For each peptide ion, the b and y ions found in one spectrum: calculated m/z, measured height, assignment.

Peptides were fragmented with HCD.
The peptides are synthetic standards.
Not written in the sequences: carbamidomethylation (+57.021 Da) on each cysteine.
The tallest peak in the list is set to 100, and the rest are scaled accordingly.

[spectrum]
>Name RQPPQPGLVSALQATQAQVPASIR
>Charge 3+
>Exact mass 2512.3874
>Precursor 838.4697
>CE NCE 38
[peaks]
1540.844   2% = y15
1443.807   2% = b14
1382.775   3% = y13
1372.770   5% = b13
1269.691   11% = y12
1244.711   11% = b12
1141.632   21% = y11
1131.627   17% = b11
1070.595   24% = y10
1060.590   7% = b10
973.558   9% = b9
969.548   21% = y9
874.489   22% = b8
872.479   1% = b17(2+)
841.489   47% = y8
820.460   1% = y16(2+)
770.452   28% = y7
761.405   23% = b7
722.407   4% = b14(2+)
686.888   2% = b13(2+)
642.393   25% = y6
622.859   4% = b12(2+)
607.331   71% = b5
566.317   6% = b11(2+)
543.325   100% = y5
530.799   4% = b10(2+)
487.283   8% = b9(2+)
479.272   2% = b4
446.272   3% = y4
437.748   14% = b8(2+)
382.220   3% = b3
381.206   11% = b7(2+)
375.235   6% = y3
352.696   2% = b6(2+)
304.169   5% = b5(2+)
288.203   6% = y2
285.167   25% = b2
272.166   4% = y5(2+)
240.140   6% = b4(2+)
175.119   31% = y1

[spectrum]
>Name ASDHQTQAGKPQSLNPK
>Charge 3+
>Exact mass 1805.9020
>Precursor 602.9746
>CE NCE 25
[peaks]
1039.589   3% = y10
1024.481   14% = b10
968.552   4% = y9
911.531   1% = y8
896.386   34% = b9
839.364   26% = b8
824.924   8% = y15(2+)
783.436   100% = y7
782.379   35% = b15(2+)
768.327   15% = b7
767.410   11% = y14(2+)
725.358   5% = b14(2+)
698.881   21% = y13(2+)
686.383   5% = y6
668.816   2% = b13(2+)
640.269   9% = b6
634.852   24% = y12(2+)
625.300   3% = b12(2+)
584.328   6% = y11(2+)
561.270   5% = b11(2+)
558.325   4% = y5
539.221   14% = b5
520.298   8% = y10(2+)
512.744   29% = b10(2+)
484.780   5% = y9(2+)
456.269   3% = y8(2+)
448.696   2% = b9(2+)
411.162   9% = b4
392.222   58% = y7(2+)
384.667   3% = b7(2+)
358.208   4% = y3
244.166   26% = y2
159.076   2% = b2

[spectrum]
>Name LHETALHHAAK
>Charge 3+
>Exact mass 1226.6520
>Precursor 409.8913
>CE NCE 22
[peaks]
802.421   6% = b7
747.426   6% = y7
676.389   5% = y6
665.362   18% = b6
563.305   18% = y5
557.791   49% = y10(2+)
552.278   16% = b5
541.281   49% = b10(2+)
505.762   26% = b9(2+)
489.262   100% = y9(2+)
470.243   15% = b8(2+)
426.246   28% = y4
424.741   21% = y8(2+)
401.714   11% = b7(2+)
380.193   18% = b3
289.187   10% = y3
282.156   18% = y5(2+)
251.150   67% = b2
218.150   9% = y2
213.627   10% = y4(2+)
147.113   24% = y1

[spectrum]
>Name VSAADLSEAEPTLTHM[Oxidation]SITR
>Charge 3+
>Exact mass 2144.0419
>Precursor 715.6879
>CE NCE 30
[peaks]
1372.689   8% = y12
1301.652   15% = y11
1172.609   85% = y10
1023.494   23% = y19(2+)
979.978   21% = y18(2+)
974.509   16% = y8
944.459   33% = y17(2+)
935.449   12% = b18(2+)
908.941   37% = y16(2+)
861.425   31% = y7
851.427   39% = y15(2+)
844.405   4% = b9
794.885   96% = y14(2+)
773.368   4% = b8
760.377   19% = y6
751.369   33% = y13(2+)
686.848   41% = y12(2+)
651.330   20% = y11(2+)
644.325   6% = b7
623.318   15% = y5
586.808   100% = y10(2+)
557.293   13% = b6
487.758   3% = y8(2+)
476.283   11% = y4
444.209   19% = b5
329.182   14% = b4
276.167   8% = y2
258.145   23% = b3
187.108   39% = b2
175.119   18% = y1

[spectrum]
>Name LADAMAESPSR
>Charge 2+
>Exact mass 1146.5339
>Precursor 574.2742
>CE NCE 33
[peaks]
1034.457   24% = y10
963.420   78% = y9
848.393   34% = y8
777.356   62% = y7
646.315   100% = y6
575.278   43% = y5
573.270   2% = b6
502.233   5% = b5
446.236   44% = y4
371.193   17% = b4
359.204   14% = y3
300.155   51% = b3
262.151   1% = y2
185.128   31% = b2
175.119   7% = y1

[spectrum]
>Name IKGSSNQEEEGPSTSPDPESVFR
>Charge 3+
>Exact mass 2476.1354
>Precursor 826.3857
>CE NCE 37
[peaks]
1375.649   1% = y13
1318.627   1% = y12
1221.575   3% = y11
1159.523   5% = b11
1134.543   4% = y10
1102.501   3% = b10
1046.459   1% = y19(2+)
1033.495   8% = y9
973.458   3% = b9
946.463   26% = y8
849.410   5% = y7
844.416   3% = b8
734.383   100% = y6
715.373   3% = b7
637.330   4% = y5
587.315   2% = b6
580.265   1% = b11(2+)
517.251   1% = y9(2+)
508.288   14% = y4
473.735   2% = y8(2+)
421.256   1% = y3
367.695   7% = y6(2+)
322.187   4% = y2
299.208   1% = b3
242.186   2% = b2
175.119   8% = y1

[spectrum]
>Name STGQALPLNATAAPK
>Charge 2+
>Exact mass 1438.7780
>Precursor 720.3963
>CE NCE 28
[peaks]
1251.706   2% = y13
1066.625   15% = y11
995.588   18% = y10
882.504   100% = y9
672.367   3% = y7
558.288   12% = b6
498.298   3% = y10(2+)
487.287   2% = y5
445.204   11% = b5
441.756   3% = y9(2+)
374.167   6% = b4
315.203   2% = y3
244.166   9% = y2
189.087   7% = b2
147.113   5% = y1

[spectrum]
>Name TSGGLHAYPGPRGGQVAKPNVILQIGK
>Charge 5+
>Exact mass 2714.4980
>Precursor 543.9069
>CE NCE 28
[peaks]
1109.704   2% = y10
981.609   34% = y9
965.073   3% = y19(2+)
884.556   7% = y8
805.132   3% = y23(3+)
803.908   5% = b17(2+)
800.436   1% = b24(3+)
787.373   3% = b8
770.513   11% = y7
767.438   22% = y22(3+)
757.750   3% = b23(3+)
721.751   39% = y21(3+)
720.055   2% = b22(3+)
718.855   9% = b15(2+)
698.072   26% = y20(3+)
682.361   6% = b21(3+)
671.445   26% = y6
649.338   7% = b20(3+)
643.718   100% = y19(3+)
626.315   2% = b13(2+)
624.310   9% = b7
611.367   8% = y18(3+)
592.360   3% = y17(3+)
590.874   2% = y11(2+)
558.361   27% = y5
555.356   11% = y10(2+)
553.273   3% = b6
491.308   70% = y9(2+)
445.277   9% = y4
427.275   3% = y12(3+)
416.214   2% = b5
394.190   1% = b8(2+)
336.226   1% = y6(2+)
317.218   22% = y3
312.659   8% = b7(2+)
303.130   1% = b4
277.140   9% = b6(2+)
204.134   46% = y2
189.087   50% = b2
159.113   2% = y3(2+)
147.113   18% = y1

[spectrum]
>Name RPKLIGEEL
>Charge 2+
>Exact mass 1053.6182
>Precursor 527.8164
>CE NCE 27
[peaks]
923.531   25% = b8
898.524   4% = y8
801.472   9% = y7
794.488   56% = b7
673.377   2% = y6
665.446   12% = b6
608.424   41% = b5
560.293   7% = y5
495.340   16% = b4
462.269   100% = b8(2+)
447.209   5% = y4
397.748   15% = b7(2+)
390.187   2% = y3
382.256   6% = b3
333.227   1% = b6(2+)
261.145   13% = y2
254.161   19% = b2
248.174   1% = b4(2+)
132.102   16% = y1

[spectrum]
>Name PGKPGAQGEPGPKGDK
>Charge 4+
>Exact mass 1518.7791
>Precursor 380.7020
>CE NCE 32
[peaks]
884.447   10% = y9
698.383   49% = y7
693.368   6% = b8
619.312   33% = y13(2+)
601.330   31% = y6
601.320   31% = b13(2+)
544.309   21% = y5
447.256   8% = y4
442.727   6% = y9(2+)
437.251   6% = b5
413.211   23% = y13(3+)
411.709   27% = b9(2+)
380.229   9% = b4
349.695   100% = y7(2+)
347.188   8% = b8(2+)
319.161   26% = y3
283.176   27% = b3
272.658   14% = y5(2+)
155.081   25% = b2
147.113   20% = y1

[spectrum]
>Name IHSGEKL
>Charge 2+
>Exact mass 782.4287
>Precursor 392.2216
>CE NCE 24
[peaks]
670.352   23% = y6
652.341   10% = b6
533.293   64% = y5
524.246   13% = b5
446.261   6% = y4
395.204   3% = b4
389.239   1% = y3
338.182   5% = b3
335.680   100% = y6(2+)
326.674   21% = b6(2+)
260.197   9% = y2
251.150   45% = b2
132.102   9% = y1